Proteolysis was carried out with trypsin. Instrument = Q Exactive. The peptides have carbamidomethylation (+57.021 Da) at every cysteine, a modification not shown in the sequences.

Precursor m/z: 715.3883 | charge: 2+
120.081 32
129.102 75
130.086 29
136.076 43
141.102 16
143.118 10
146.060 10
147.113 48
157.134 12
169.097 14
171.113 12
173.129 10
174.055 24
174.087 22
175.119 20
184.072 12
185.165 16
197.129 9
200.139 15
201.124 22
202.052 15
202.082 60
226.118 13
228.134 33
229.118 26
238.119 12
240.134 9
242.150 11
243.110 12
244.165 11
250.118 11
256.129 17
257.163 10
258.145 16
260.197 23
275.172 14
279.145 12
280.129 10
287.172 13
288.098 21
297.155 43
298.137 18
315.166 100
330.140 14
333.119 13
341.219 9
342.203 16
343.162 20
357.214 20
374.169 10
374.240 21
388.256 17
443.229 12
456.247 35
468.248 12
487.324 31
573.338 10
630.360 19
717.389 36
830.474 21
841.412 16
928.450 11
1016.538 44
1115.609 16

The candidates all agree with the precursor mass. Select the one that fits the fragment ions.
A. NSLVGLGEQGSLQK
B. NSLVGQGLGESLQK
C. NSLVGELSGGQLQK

Chosen: C (NSLVGELSGGQLQK). Matched ions (b and y): 7 for A, 7 for B and 11 for C.

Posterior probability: 99%
Ion assignments: 129.10 [y1-H2O+]; 130.09 [y1-NH3+]; 147.11 [y1+]; 174.09 [a2+]; 184.07 [b2-H2O+]; 202.08 [b2+]; 243.11 [int(GGQ)]; 257.16 [y2-H2O+]; 258.15 [y2-NH3+]; 275.17 [y2+]; 287.17 [a3+]; 297.16 [b3-H2O+]; 298.14 [b3-NH3+]; 315.17 [b3+]; 330.14 [int(SGGQ)]; 357.21 [int(SLVG)]; 388.26 [y3+]; 573.34 [y5+]; 630.36 [y6+]; 717.39 [y7+]; 830.47 [y8+]; 1016.54 [y10+]; 1115.61 [y11+]